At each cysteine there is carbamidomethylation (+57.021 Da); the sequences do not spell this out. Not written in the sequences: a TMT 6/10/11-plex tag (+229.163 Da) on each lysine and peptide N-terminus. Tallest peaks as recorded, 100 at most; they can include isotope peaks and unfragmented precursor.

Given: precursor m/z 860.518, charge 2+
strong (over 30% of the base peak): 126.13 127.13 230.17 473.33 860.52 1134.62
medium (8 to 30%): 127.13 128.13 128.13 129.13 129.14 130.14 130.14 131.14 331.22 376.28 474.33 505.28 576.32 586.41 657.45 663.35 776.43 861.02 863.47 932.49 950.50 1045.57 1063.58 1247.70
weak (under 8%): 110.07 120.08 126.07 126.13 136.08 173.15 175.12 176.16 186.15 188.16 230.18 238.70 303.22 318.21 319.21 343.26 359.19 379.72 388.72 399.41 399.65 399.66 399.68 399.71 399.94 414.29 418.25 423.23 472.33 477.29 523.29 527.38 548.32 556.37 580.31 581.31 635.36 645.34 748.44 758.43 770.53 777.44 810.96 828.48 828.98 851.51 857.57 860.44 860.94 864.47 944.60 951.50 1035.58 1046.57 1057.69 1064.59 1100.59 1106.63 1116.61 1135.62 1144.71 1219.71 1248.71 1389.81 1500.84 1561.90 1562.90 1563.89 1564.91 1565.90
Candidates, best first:
* TSSASLSSLALPK, probability 99%
Formula: C70[13C]8H136N16[15N]2O24 | Calculated monoisotopic mass: 1719.0184 Da | Matched intensity: 88% | Bonds covered: 12 of 12 | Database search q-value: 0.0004 | Measured neutral mass: 1719.021 Da | Residues the ladder does not order: none
Interpreted peaks: y2 (473.33), parent++ (860.52), intact tag (230.17), b10 (1134.62), reporter ion (126.13), reporter ion (127.13), reporter ion (127.13), reporter ion (128.13), reporter ion (128.13), reporter ion (129.13), reporter ion (131.14), reporter ion (130.14), reporter ion (130.14), reporter ion (129.14), b11 (1247.70), parent++ isotope (861.02), b8 (950.50), b9 (1063.58), b5 (663.35), y1 (376.28), y3 (586.41), b6 (776.43), b8-H2O (932.49), b9-H2O (1045.57), b4 (576.32), b1 (331.22), y2 isotope (474.33), b7 (863.47), b3 (505.28), y4 (657.45), b10 isotope (1135.62), parent-H2O++ (851.51), y7 (944.60), b2 (418.25), y5 (770.53), y6 (857.57), b6-H2O (758.43), a5 (635.36), a6 (748.44), a1 (303.22), b5-H2O (645.34), y9 (1144.71), a10 (1106.63), b11 isotope (1248.71), int(SASL) (359.19), b7 isotope (864.47), a3 (477.29), a11 (1219.71), reporter ion (126.13), b9 isotope (1064.59), b10-H2O (1116.61), y12 (1389.81), a4 (548.32), b9-H2O isotope (1046.57), b8 isotope (951.50), b6 isotope (777.44), y8 (1057.69), a9 (1035.58)

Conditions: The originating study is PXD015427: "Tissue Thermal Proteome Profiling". In terms of species, the sample is from Rattus norvegicus. Enzymatic digestion was performed using trypsin. Peptides were fragmented with HCD and the spectra were recorded on Q Exactive.